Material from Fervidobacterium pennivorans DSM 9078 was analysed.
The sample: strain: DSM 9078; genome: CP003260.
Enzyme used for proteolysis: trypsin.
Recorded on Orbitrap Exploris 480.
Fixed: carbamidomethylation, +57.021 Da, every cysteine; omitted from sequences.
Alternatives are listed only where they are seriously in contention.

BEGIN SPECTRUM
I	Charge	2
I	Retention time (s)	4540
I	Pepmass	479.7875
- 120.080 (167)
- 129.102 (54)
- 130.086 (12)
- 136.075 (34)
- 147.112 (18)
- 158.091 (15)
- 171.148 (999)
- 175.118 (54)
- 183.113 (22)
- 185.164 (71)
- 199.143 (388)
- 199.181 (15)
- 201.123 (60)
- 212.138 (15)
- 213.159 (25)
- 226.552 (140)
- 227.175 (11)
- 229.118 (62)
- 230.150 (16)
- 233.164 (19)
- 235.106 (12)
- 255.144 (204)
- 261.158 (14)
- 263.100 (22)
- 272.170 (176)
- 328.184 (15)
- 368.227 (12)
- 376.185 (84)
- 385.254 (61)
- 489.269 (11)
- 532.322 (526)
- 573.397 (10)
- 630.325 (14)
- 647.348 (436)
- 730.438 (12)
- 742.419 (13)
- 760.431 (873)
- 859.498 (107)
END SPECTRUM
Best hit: VVLDFIPR
Reliability: 0.99
Theoretical neutral mass: 957.5648 Da | Error: -4.5 ppm | Bonds covered: 7 of 7 | Source protein: Glycosidase (Ferpe_1425, H9UDA4) | Residues: 200-207 | Organism: Fervidobacterium pennivorans | Measured neutral mass: 957.560 Da
Fragment annotation:
- 120.080: F immonium
- 158.091: y1-NH3
- 171.148: a2
- 175.118: y1
- 185.164: int(VL-CO)
- 199.143: b2
- 201.123: int(LD-CO)
- 213.159: int(VL)
- 229.118: int(LD)
- 233.164: int(FI-CO)
- 235.106: int(DF-CO)
- 255.144: y2-NH3
- 261.158: int(FI)
- 263.100: int(DF)
- 272.170: y2
- 328.184: int(VLD)
- 368.227: y3-NH3
- 376.185: int(LDF)
- 385.254: y3
- 489.269: int(LDFI)
- 532.322: y4
- 630.325: y5-NH3
- 647.348: y5
- 742.419: y6-H2O
- 760.431: y6
- 859.498: y7